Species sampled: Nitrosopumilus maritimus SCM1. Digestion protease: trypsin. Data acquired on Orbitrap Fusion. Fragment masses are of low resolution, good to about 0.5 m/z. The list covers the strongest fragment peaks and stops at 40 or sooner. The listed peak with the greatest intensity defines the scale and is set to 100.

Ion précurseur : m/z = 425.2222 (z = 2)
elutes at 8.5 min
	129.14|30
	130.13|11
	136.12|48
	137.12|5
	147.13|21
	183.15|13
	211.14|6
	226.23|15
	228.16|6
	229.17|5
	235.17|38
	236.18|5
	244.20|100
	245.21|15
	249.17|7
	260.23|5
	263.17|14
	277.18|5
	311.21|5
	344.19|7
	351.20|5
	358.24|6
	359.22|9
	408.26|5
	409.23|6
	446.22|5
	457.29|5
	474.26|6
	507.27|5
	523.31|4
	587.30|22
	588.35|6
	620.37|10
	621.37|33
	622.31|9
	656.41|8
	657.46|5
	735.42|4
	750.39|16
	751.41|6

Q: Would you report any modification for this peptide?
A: No, nothing to report.

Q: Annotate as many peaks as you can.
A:
mz,ion
147.13,y1
244.20,y2
359.22,y3
474.26,y4
587.30,y5
750.39,y6
263.17,b2
129.14,y1-H2O
226.23,y2-H2O
457.29,y4-NH3
358.24,b3-H2O
235.17,a2
136.12,imm(Y)
751.41,y6 M+1

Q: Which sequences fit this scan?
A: {"VYLDDPK": "99%"}

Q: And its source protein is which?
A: ATP phosphoribosyltransferase (Nmar_1559, A9A5X7), residues 37 to 43.

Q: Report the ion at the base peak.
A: m/z 244.20 = y2; the last 2 residues (PK), charge 1+.